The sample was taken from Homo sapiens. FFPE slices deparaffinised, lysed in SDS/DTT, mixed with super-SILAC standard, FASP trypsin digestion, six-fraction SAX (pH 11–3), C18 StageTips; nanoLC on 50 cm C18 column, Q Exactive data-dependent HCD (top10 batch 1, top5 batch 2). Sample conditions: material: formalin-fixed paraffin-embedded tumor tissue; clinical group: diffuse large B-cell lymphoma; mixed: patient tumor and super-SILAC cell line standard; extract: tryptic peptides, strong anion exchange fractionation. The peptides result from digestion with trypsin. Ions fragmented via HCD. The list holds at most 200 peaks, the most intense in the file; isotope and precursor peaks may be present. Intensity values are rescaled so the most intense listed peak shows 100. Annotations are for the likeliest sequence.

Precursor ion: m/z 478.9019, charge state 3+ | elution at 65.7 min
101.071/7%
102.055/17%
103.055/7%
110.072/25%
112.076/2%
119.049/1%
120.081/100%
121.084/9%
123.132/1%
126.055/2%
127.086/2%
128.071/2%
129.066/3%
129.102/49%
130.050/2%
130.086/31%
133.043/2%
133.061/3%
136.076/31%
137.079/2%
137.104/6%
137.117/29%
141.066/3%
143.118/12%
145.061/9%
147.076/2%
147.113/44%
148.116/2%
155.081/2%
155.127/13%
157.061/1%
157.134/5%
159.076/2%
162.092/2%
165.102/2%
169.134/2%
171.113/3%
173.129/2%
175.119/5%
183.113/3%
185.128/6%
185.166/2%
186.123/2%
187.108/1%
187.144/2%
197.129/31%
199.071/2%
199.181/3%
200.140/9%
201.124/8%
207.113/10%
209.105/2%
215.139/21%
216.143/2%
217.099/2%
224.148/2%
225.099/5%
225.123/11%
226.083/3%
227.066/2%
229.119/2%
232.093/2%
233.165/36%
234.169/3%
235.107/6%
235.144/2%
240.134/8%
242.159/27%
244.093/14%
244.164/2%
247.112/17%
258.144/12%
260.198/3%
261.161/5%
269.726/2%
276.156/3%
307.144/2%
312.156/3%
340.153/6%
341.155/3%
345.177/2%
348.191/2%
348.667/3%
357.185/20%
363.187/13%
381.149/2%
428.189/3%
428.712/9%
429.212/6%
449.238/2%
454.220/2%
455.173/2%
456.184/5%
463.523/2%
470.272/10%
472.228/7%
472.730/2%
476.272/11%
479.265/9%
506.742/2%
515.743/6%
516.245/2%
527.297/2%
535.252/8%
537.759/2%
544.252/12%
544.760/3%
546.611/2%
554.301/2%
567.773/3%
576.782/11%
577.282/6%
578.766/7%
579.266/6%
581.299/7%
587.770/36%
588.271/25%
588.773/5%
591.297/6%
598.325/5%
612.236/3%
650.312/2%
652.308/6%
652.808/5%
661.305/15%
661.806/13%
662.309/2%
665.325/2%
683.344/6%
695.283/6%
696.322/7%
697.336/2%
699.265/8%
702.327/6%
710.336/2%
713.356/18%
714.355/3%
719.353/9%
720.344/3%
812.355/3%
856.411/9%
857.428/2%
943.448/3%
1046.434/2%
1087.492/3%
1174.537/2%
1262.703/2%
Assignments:
101.071: imm Q
110.072: imm H
120.081: imm F
121.084: imm F iso1
129.102: y1-H2O
130.086: y1-NH3
145.061: internal-SG
147.113: y1
148.116: y1 iso1
173.129: internal-LS-CO
183.113: internal-LS-H2O
201.124: internal-LS
207.113: internal-FS-CO
217.099: internal-FS-H2O
225.099: internal-SH
229.119: internal-DL
232.093: internal-SGS
233.165: a2
234.169: a2 iso1
235.107: internal-FS
244.093: internal-QD
258.144: y2-H2O
261.161: b2
276.156: y2
345.177: y3-H2O
348.191: b3
363.187: y3
381.149: internal-HQD
428.712: y7++
429.212: y7++ iso1
472.228: y8++
472.730: y8++ iso1
476.272: y4
506.742: y9-H2O++
515.743: y9++
516.245: y9++ iso1
535.252: y10-H2O++
544.252: y10++
578.766: y11-H2O++
579.266: y11-H2O++ iso1
587.770: y11++
588.271: y11++ iso1
588.773: y11++ iso2
591.297: y5
652.308: y12-H2O++
652.808: y12-H2O++ iso1
661.305: y12++
661.806: y12++ iso1
662.309: y12++ iso2
702.327: y6-NH3
719.353: y6
856.411: y7
943.448: y8
1087.492: y10
1174.537: y11
Interpretation: IFSGSSHQDLSQ(deam)K
ID confidence: 99%
Formula: C61H95N17O23
Precursor error: +3.6 ppm
Explained intensity: 55%
Observed mass: 1433.684 Da